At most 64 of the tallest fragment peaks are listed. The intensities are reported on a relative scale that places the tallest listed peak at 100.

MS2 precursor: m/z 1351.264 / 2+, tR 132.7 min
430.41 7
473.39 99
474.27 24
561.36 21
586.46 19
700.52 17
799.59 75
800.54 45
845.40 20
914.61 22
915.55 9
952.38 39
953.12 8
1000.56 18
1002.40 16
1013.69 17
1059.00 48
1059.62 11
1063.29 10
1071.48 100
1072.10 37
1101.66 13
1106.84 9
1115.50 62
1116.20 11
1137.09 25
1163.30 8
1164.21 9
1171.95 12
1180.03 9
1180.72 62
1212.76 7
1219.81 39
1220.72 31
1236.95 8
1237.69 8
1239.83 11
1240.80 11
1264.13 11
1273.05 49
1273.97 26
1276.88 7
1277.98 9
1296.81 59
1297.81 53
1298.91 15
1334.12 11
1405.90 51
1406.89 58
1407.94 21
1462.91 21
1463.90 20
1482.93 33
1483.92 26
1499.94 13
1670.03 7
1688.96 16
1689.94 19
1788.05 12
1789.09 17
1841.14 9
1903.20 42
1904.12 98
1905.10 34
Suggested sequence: [TMT6plex]-ISMPGFK[TMT6plex]GEGPEVDVNLPK[TMT6plex] (99%)
Mods: a TMT 6/10/11-plex tag on the N-terminus, a TMT 6/10/11-plex tag on K7 and a TMT 6/10/11-plex tag on K19; Formula: C114[13C]12H204N25[15N]3O34S; Calculated mass: 2700.5129 Da; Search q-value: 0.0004; Species: Homo sapiens
Annotated peaks: 430.41 = b2, 473.39 = y2, 474.27 = y2+i, 561.36 = b3, 586.46 = y3, 700.52 = y4, 799.59 = y5, 800.54 = y5+i, 914.61 = y6, 915.55 = y6+i, 1013.69 = y7, 1071.48 = y16^2, 1219.81 = b7, 1220.72 = b7+i, 1239.83 = y9, 1240.80 = y9+i, 1276.88 = b8, 1296.81 = y10, 1297.81 = y10+i, 1405.90 = b9, 1462.91 = b10, 1463.90 = b10+i, 1482.93 = y12, 1483.92 = y12+i, 1688.96 = b12, 1689.94 = b12+i, 1788.05 = b13, 1903.20 = b14

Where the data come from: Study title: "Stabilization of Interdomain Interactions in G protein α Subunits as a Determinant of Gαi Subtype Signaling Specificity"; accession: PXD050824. Origin (species): Homo sapiens. Enzyme used for proteolysis: trypsin. Spectra were recorded on Orbitrap Fusion using CID fragmentation. Fragment masses are of low resolution, good to about 0.5 m/z.